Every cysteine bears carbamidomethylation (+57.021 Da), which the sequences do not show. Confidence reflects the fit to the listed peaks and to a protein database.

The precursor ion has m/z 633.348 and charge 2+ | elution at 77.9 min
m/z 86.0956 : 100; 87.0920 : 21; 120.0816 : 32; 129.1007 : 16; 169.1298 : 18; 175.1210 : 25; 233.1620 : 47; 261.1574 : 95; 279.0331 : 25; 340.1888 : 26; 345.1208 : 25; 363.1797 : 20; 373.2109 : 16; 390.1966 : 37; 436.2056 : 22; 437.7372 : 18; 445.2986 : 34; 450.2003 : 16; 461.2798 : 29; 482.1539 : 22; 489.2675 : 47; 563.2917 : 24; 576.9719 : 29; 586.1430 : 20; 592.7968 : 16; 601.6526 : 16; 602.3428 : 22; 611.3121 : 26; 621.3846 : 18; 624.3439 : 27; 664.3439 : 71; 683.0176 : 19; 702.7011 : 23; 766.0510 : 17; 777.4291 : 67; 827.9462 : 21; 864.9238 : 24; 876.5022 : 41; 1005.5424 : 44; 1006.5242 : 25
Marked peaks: y1 +R = 175.1210, y3 +GM = 363.1797, y5 +IS = 563.2917, y6 +T = 664.3439, y7 +L = 777.4291, y8 +V = 876.5022, y9 +E = 1005.5424, b2 +FL = 261.1574, b3 +E = 390.1966, b4 +V = 489.2675, a2 = 233.1620, precursor-H2O^2 = 624.3439, imm. L/I = 86.0956, imm. F = 120.0816
Peptide candidates:
- FLEVLTISGMR (confidence 99%)
Mods: none; Chemical formula: C57H96N14O16S; Calculated monoisotopic mass: 1264.6849 Da; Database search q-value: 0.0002; Protein match: Putative LRR receptor-like serine/threonine-protein kinase (L484_023079, W9RUF7)

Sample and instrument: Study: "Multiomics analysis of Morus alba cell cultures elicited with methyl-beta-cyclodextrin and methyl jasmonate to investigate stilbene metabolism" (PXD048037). In terms of species, the sample is from Morus alba. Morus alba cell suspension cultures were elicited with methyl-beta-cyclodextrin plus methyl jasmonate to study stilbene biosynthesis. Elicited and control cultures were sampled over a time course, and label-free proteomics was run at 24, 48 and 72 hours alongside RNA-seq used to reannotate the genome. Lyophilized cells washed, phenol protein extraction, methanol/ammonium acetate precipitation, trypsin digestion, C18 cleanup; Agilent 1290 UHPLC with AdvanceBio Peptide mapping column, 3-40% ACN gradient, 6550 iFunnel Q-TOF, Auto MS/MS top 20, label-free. Recorded for this sample: material: suspension culture cells; extract: total protein, phenol extraction, tryptic digest; time: 48 h. Cleaved with trypsin. Fragmentation by CID; spectra measured on 6550 iFunnel Q-TOF LC/MS.